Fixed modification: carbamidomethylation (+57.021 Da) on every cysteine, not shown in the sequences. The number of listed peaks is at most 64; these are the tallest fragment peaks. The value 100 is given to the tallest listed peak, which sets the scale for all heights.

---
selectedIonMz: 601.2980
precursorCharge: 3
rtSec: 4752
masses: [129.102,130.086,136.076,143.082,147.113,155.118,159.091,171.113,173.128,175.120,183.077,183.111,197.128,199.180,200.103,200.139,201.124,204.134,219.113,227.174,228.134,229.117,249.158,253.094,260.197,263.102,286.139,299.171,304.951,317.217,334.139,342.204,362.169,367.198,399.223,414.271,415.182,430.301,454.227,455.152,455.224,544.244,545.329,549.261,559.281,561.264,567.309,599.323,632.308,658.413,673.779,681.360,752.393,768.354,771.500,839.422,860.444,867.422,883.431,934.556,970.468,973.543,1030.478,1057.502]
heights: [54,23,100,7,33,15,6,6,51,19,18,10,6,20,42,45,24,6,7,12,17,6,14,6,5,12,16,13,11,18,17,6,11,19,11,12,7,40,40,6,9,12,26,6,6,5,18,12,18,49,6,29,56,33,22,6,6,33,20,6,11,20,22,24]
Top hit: AQVFDALSSMANISGYK - 99%
Mods: none | Formula: C79H124N20O26S | Calculated mass: 1800.8716 Da | Matched intensity: 45% | Cleavages seen: 13 of 16 | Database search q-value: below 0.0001 | Taxon: Dreissena polymorpha | Residues whose order the peaks leave open: A1-Q2, F4-D5, G15-Y16
Explained peaks: y1 = 147.113 | y3 = 367.198 | y4 = 454.227 | y5 = 567.309 | y6 = 681.360 | y7 = 752.393 | y8 = 883.431 | y9 = 970.468 | y10 = 1057.502 | b2 = 200.103 | b3 = 299.171 | b5 = 561.264 | b6 = 632.308 | y1-H2O = 129.102 | y1-NH3 = 130.086 | b2-NH3 = 183.077 | b5-NH3 = 544.244 | internal-FDA = 334.139 | internal-VFD = 362.169 | immonium Y = 136.076

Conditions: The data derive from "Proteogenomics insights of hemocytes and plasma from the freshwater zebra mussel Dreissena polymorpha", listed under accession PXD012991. Source species: Dreissena polymorpha. The peptides result from digestion with trypsin. The experiment used Q Exactive as its mass spectrometer.